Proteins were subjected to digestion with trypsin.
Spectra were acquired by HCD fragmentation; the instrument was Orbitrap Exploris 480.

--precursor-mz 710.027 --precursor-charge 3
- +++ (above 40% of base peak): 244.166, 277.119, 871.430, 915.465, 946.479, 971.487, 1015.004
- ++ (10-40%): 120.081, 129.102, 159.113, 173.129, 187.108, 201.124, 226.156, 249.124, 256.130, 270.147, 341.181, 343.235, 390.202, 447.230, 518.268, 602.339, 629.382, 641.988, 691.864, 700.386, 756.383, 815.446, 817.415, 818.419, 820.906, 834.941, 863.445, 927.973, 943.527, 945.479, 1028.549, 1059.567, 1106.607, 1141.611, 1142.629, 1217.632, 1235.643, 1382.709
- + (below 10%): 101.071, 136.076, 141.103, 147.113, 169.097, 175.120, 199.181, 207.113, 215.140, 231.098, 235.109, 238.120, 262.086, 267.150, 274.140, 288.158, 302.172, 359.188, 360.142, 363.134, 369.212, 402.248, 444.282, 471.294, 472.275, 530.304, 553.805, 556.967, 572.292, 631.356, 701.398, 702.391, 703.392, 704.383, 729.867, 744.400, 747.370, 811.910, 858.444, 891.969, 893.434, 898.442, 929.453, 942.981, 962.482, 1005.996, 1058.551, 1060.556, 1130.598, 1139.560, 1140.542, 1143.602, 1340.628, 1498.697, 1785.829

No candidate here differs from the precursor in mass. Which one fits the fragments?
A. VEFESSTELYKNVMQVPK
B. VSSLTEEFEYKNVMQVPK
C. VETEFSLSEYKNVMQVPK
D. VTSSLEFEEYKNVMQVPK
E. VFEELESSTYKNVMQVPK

B, VSSLTEEFEYKNVMQVPK. Matched b and y ions: 14 for A, 23 for B, 15 for C, 19 for D and 15 for E.

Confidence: high, 99%
Annotated peaks: immonium Q 101.071 | immonium F 120.081 | y(1)-H2O 129.102 | immonium Y 136.076 | y(1) 147.113 | a(2) 159.113 | b(2)-H2O 169.097 | SL-CO internal 173.129 | b(2) 187.108 | SL internal 201.124 | LT internal 215.140 | y(2)-H2O 226.156 | TE internal 231.098 | y(2) 244.166 | EF-CO internal 249.124 | b(3)-H2O 256.130 | SSL-H2O internal 270.147 | b(3) 274.140 | EF internal 277.119 | SSL internal 288.158 | SLT internal 302.172 | y(3) 343.235 | TEE internal 360.142 | b(4)-H2O 369.212 | y(4) 471.294 | y(8)^2 472.275 | y(9)^2 553.805 | y(5) 602.339 | y(11)^2 691.864 | y(6) 701.398 | y(12)-H2O^2 747.370 | y(12)^2 756.383 | y(7) 815.446 | y(13)^2 820.906 | y(14)^2 871.430 | b(8) 893.434 | y(15)^2 927.973 | y(16)-H2O^2 962.482 | y(16)^2 971.487 | y(17)-H2O^2 1005.996 | y(17)^2 1015.004 | y(9) 1106.607 | y(10)-H2O 1217.632 | y(10) 1235.643 | y(11) 1382.709 | b(15) 1785.829